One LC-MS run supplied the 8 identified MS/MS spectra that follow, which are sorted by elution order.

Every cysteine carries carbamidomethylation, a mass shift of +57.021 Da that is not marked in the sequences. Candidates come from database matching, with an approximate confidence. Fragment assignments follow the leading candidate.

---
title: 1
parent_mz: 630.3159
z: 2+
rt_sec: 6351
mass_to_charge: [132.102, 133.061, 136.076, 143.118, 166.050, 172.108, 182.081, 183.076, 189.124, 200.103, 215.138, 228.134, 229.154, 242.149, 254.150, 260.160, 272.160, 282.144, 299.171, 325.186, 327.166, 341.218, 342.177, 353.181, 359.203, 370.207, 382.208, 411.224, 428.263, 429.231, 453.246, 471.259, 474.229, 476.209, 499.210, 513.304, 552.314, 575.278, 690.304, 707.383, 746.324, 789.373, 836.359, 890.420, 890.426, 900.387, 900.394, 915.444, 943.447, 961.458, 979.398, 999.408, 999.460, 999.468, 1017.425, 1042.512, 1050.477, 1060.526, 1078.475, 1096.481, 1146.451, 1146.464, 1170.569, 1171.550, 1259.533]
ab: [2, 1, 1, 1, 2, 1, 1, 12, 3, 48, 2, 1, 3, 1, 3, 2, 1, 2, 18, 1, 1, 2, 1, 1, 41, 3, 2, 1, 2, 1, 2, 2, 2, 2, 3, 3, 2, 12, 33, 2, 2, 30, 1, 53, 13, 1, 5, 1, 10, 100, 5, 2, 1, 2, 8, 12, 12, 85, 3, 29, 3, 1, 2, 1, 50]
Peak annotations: 359.20 = y3 +PSR, 474.23 = y4 +D, 575.28 = y5 +T, 690.30 = y6 +D, 789.37 = y7 +V, 890.42 = y8 +T, 961.46 = y9 +A, 1060.53 = y10 +V, 200.10 = b2 +AQ, 299.17 = b3 +V, 370.21 = b4 +A, 471.26 = b5 +T, 342.18 = y3-17, 943.45 = y9-18, 1042.51 = y10-18, 1170.57 = y11-18, 1171.55 = y11-17, 183.08 = b2-17, 282.14 = b3-17, 353.18 = b4-17, 453.25 = b5-18, 552.31 = b6-18, 172.11 = a2, 228.13 = QV internal, 254.15 = VAT-18 internal, 272.16 = VAT internal
Suggested sequence: AQVATVDTDPSR (confident, 99%)
Share of listed intensity explained: 73%; Observed mass: 1258.617 Da; Order not fixed by the main ion series: A1-Q2, P10-R12

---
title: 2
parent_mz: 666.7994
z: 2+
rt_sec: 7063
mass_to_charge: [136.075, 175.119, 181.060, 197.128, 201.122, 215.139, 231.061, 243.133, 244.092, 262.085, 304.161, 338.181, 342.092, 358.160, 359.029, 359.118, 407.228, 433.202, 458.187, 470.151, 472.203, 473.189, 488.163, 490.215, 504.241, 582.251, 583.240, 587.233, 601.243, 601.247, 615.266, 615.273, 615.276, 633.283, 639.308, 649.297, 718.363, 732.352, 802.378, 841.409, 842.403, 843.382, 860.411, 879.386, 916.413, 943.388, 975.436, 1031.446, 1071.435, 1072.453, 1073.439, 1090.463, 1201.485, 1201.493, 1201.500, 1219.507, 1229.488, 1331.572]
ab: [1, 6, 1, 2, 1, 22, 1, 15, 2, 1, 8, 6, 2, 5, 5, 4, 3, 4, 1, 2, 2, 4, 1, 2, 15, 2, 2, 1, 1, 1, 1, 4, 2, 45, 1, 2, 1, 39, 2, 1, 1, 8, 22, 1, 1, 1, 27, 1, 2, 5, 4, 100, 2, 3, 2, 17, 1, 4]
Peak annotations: 175.12 = y1 +R, 304.16 = y2 +E, 433.20 = y3 +E, 504.24 = y4 +A, 633.28 = y5 +E, 732.35 = y6 +V, 860.41 = y7 +Q, 975.44 = y8 +D, 1090.46 = y9 +D, 1219.51 = y10 +E, 243.13 = b2 +LE, 358.16 = b3 +D, 473.19 = b4 +D, 601.25 = b5 +Q, 615.27 = y5-18, 842.40 = y7-18, 843.38 = y7-17, 1072.45 = y9-18, 1073.44 = y9-17, 1201.50 = y10-18, 583.24 = b5-18, 215.14 = a2, 231.06 = DD internal, 244.09 = DQ internal, 359.12 = DDQ internal, 458.19 = DDQV internal, 472.20 = DQVE internal, 488.16 = EDDQ internal
Suggested sequence: LEDDQVEAEER (confident, 99%)
Share of listed intensity explained: 86%; Observed mass: 1331.584 Da; Order not fixed by the main ion series: none

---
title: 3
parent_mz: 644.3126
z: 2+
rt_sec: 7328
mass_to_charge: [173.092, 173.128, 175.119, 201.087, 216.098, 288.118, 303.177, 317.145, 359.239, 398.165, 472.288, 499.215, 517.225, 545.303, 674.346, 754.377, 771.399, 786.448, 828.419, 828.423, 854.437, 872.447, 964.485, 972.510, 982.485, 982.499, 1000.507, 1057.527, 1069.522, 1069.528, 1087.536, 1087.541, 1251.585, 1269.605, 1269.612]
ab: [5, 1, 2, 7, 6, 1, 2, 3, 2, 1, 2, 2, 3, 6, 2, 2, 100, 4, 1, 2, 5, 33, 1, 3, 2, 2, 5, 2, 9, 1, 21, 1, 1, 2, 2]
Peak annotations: 175.12 = y1 +R, 359.24 = y3 +AL, 545.30 = y5 +GE, 674.35 = y6 +E, 771.40 = y7 +P, 872.45 = y8 +T, 1000.51 = y9 +Q, 1087.54 = y10 +S, 201.09 = b2 +AE, 288.12 = b3 +S, 517.23 = b5 +QT, 754.38 = y7-17, 854.44 = y8-18, 982.50 = y9-18, 1069.53 = y10-18, 398.17 = b4-18, 499.22 = b5-18, 173.09 = a2, 216.10 = SQ internal, 317.15 = SQT internal
Suggested sequence: AESQTPEGEALR (confident, 99%)
Share of listed intensity explained: 86%; Observed mass: 1286.611 Da; Order not fixed by the main ion series: A1-E2, G8-E9, A10-L11

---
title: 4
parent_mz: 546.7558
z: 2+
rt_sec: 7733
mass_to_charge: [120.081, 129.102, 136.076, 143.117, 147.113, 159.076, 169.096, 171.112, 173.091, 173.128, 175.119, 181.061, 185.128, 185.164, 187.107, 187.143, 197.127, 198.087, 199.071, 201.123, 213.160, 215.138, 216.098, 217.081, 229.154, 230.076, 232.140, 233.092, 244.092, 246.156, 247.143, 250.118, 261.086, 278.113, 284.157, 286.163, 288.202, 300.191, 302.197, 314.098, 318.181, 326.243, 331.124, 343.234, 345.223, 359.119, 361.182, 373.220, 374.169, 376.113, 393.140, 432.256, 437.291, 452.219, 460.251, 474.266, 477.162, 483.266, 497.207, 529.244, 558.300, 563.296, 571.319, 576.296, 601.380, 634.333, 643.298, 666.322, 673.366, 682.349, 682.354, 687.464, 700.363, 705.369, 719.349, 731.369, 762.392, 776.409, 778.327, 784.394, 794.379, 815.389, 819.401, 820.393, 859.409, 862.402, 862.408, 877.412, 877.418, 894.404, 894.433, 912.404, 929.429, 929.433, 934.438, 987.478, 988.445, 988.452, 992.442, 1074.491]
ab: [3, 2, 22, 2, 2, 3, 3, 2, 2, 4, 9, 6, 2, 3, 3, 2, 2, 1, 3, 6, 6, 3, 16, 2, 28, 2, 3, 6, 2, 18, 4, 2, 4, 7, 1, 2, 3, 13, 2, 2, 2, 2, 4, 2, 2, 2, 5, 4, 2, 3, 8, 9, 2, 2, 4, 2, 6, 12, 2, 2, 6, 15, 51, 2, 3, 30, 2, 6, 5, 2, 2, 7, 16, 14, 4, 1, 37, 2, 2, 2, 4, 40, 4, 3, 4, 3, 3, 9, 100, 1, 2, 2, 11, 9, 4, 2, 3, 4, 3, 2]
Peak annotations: 175.12 = y1 +R, 232.14 = y2 +G, 345.22 = y3 +I, 432.26 = y4 +S, 563.30 = y5 +M, 634.33 = y6 +A, 705.37 = y7 +A, 762.39 = y8 +G, 877.42 = y9 +D, 216.10 = b2 +SQ, 331.12 = b3 +D, 859.41 = y9-18, 988.45 = y10-17, 198.09 = b2-18, 199.07 = b2-17, 314.10 = b3-17, 244.09 = DGA internal
Suggested sequence: SQDGAAMSIGR (probable, 90%)
Share of listed intensity explained: 36%; Observed mass: 1091.497 Da; Order not fixed by the main ion series: S1-Q2

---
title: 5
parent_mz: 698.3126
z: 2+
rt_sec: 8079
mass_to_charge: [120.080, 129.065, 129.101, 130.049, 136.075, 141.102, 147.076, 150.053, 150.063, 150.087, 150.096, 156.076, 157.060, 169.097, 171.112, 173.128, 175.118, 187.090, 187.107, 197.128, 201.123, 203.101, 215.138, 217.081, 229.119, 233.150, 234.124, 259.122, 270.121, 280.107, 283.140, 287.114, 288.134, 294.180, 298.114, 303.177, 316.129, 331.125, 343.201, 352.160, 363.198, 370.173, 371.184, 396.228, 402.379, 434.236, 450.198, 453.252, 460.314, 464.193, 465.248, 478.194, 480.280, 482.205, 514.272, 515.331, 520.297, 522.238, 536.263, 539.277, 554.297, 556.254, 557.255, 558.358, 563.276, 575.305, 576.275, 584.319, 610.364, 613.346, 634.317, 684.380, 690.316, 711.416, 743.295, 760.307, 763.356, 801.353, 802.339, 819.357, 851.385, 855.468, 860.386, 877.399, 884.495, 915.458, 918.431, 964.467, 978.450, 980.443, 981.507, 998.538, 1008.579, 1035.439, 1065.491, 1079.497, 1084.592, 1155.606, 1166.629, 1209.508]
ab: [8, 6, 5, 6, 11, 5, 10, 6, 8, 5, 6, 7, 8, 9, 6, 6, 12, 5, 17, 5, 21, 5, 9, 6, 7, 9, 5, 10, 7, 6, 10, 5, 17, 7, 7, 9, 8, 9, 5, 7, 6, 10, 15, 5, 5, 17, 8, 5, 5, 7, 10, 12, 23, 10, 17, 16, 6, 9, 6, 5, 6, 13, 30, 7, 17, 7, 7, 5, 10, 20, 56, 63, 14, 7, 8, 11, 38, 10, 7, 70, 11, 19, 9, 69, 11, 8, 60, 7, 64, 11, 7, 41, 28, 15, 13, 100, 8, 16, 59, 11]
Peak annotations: 175.12 = y1 +R, 303.18 = y3 +GA, 576.28 = y6 +SAD, 690.32 = y7 +N, 819.36 = y8 +E, 918.43 = y9 +V, 1065.49 = y10 +F, 217.08 = b2 +SE, 331.13 = b3 +N, 478.19 = b4 +F, 801.35 = y8-18, 802.34 = b7-18, 450.20 = a4, 120.08 = imm. F
Suggested sequence: SENFVENSADGAR (confident, 99%)
Share of listed intensity explained: 17%; Observed mass: 1394.611 Da; Order not fixed by the main ion series: S1-E2, S8-D10, G11-A12

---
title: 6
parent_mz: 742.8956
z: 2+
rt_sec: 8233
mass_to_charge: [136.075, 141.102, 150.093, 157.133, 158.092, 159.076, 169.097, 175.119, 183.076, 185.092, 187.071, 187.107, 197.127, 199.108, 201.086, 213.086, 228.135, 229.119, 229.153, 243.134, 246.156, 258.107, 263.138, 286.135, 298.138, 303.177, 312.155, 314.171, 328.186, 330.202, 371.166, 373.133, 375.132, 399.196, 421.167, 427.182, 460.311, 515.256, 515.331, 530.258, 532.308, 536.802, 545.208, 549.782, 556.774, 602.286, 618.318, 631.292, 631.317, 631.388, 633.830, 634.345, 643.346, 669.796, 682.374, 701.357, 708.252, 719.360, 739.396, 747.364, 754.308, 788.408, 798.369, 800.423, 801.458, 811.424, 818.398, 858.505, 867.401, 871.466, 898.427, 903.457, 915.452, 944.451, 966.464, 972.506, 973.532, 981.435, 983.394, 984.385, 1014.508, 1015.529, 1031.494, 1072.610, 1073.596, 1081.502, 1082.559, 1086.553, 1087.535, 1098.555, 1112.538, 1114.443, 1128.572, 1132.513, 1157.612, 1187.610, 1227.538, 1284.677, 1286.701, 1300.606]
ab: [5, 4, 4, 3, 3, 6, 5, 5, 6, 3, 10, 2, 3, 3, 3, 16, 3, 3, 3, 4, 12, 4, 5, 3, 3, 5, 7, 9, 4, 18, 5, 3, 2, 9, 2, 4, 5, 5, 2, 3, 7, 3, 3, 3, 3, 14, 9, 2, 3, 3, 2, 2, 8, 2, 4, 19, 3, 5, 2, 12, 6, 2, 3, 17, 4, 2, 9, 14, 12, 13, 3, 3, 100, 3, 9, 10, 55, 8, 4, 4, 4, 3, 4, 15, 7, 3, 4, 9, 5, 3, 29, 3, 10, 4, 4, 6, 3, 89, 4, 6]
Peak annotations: 175.12 = y1 +R, 303.18 = y3 +AG, 515.26 = y5 +PD, 602.29 = y6 +S, 701.36 = y7 +V, 800.42 = y8 +V, 871.47 = y9 +A, 972.51 = y10 +T, 1086.55 = y11 +N, 328.19 = b3 +VDL, 158.09 = y1-17, 187.11 = a2
Suggested sequence: VDLANTAVVSPDAGR (probable, 90%)
Share of listed intensity explained: 13%; Source protein: Ribose-phosphate pyrophosphokinase (prs, A0A0V8RSJ5); Observed mass: 1483.777 Da; Order not fixed by the main ion series: V1-L3, P11-D12, A13-G14

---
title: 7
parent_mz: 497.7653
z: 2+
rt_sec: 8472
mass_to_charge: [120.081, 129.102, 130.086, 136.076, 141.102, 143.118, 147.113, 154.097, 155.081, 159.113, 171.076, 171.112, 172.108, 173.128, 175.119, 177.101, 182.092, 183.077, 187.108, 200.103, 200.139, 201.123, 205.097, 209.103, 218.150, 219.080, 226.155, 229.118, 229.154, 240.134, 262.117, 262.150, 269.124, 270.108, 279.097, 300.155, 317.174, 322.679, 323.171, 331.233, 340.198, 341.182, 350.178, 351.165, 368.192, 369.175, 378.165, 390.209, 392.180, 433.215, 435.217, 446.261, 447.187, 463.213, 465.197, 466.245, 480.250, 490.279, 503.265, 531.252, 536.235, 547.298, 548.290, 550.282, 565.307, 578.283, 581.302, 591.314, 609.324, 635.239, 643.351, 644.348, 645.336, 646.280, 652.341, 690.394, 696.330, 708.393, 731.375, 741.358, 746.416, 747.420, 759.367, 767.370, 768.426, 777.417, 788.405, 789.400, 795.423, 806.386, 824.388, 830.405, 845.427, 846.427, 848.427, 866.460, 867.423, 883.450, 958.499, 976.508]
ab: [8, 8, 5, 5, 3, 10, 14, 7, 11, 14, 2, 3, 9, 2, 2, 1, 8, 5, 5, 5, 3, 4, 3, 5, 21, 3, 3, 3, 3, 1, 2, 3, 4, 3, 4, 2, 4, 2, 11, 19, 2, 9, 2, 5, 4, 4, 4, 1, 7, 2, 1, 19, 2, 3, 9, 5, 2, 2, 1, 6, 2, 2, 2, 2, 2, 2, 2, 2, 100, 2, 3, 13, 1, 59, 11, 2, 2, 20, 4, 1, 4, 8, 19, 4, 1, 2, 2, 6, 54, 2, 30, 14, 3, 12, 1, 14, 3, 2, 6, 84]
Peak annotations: 147.11 = y1 +K, 218.15 = y2 +A, 331.23 = y3 +I, 446.26 = y4 +D, 609.32 = y5 +Y, 708.39 = y6 +V, 795.42 = y7 +S, 866.46 = y8 +A, 200.10 = b2 +QA, 129.10 = y1-18, 130.09 = y1-17, 200.14 = y2-18, 201.12 = y2-17, 591.31 = y5-18, 777.42 = y7-18, 182.09 = b2-18, 183.08 = b2-17, 269.12 = b3-18, 270.11 = b3-17, 368.19 = b4-18, 369.18 = b4-17, 531.25 = b5-18, 646.28 = b6-18, 759.37 = b7-18, 830.41 = b8-18, 172.11 = a2, 159.11 = SV-28 internal, 187.11 = SV internal, 229.12 = DI internal, 279.10 = YD internal, 300.16 = DIA internal, 378.17 = VYD internal, 392.18 = YDI internal, 465.20 = SVYD internal, 136.08 = imm. Y
Suggested sequence: QASVYDIAK (confident, 99%)
Share of listed intensity explained: 58%; Source protein: Phosphoglycerate kinase (pgk, A0A0V8RR38); Observed mass: 993.516 Da; Order not fixed by the main ion series: none

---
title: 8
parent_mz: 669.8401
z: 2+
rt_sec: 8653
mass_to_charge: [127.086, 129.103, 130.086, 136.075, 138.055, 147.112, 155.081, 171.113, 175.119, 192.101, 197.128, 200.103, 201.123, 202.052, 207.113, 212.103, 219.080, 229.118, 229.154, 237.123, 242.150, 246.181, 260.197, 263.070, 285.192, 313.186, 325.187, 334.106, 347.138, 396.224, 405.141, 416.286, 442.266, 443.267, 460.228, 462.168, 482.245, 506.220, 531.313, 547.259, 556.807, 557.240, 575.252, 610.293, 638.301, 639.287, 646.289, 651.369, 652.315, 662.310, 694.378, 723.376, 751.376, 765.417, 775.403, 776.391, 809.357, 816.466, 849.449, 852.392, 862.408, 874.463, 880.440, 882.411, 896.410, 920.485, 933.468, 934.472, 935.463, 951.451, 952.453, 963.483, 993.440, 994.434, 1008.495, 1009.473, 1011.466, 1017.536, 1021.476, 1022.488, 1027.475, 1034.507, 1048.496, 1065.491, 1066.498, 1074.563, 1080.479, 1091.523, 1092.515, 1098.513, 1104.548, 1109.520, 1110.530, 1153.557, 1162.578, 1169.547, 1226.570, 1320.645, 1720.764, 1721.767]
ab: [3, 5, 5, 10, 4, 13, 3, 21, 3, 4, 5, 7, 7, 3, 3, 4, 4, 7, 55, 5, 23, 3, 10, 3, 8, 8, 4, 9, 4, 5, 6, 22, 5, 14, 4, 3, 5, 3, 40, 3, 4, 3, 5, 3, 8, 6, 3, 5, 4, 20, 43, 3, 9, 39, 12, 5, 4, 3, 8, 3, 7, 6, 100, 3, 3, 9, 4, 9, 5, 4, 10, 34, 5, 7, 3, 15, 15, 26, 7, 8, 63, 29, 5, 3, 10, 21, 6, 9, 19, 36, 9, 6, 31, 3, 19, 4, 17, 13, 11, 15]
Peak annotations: 147.11 = y1 +K, 260.20 = y2 +L, 416.29 = y4 +GV, 171.11 = b2 +LG, 242.15 = b3 +A, 313.19 = b4 +A, 460.23 = b5 +M[Oxidation], 575.25 = b6 +D, 646.29 = b7 +A, 809.36 = b8 +Y, 129.10 = y1-18, 130.09 = y1-17, 1008.50 = y9-18, 1009.47 = y9-17, 396.22 = b5-64, 557.24 = b6-18, 285.19 = a4, 136.08 = imm. Y
Suggested sequence: LGAAM[Oxidation]DAYNGVLK (probable, 90%)
Share of listed intensity explained: 14%; Observed mass: 1337.666 Da; Order not fixed by the main ion series: L1-G2, G10-V11

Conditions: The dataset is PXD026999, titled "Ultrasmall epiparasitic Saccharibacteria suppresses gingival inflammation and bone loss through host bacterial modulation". The biological material was derived from Schaalia odontolytica. Proteolysis was carried out with trypsin. Data were collected on Orbitrap Fusion.